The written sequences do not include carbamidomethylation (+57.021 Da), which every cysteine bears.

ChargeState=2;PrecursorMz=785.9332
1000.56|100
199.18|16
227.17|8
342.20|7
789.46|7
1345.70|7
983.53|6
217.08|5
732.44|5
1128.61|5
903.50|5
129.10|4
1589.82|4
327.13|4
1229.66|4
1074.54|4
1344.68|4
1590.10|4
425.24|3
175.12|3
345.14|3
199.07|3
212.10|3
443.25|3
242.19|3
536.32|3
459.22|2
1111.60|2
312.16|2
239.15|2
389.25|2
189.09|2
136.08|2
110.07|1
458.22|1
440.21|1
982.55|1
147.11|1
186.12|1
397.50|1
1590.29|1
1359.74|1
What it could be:
- LIDTQPNGPVFTLR - 0.99
PTMs: none
Intensity explained: 83%
Backbone bonds with an ion: 10 of 13
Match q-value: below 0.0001
Measured neutral mass: 1569.852 Da
Fragment matches:
1000.56: y9
199.18: a2
227.17: b2
342.20: b3
789.46: y7
983.53: y9-NH3
217.08: int DT
732.44: y6
1128.61: y10
903.50: y8
327.13: int DTQ-H2O
1229.66: y11
1344.68: y12
425.24: b4-H2O
175.12: y1
345.14: int DTQ
199.07: int DT-H2O
212.10: int PN
443.25: b4
536.32: y4
1111.60: y10-NH3
389.25: y3
189.09: int DT-CO
458.22: int IDTQ
982.55: y9-H2O

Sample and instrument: Biological source: Schistosoma mansoni. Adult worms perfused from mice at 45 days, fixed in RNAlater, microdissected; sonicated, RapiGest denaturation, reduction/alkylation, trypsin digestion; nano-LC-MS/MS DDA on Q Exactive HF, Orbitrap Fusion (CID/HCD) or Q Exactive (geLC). Recorded for this sample: material: esophageal fragment; time: adult, 45 days after mouse infection. The protease used was trypsin.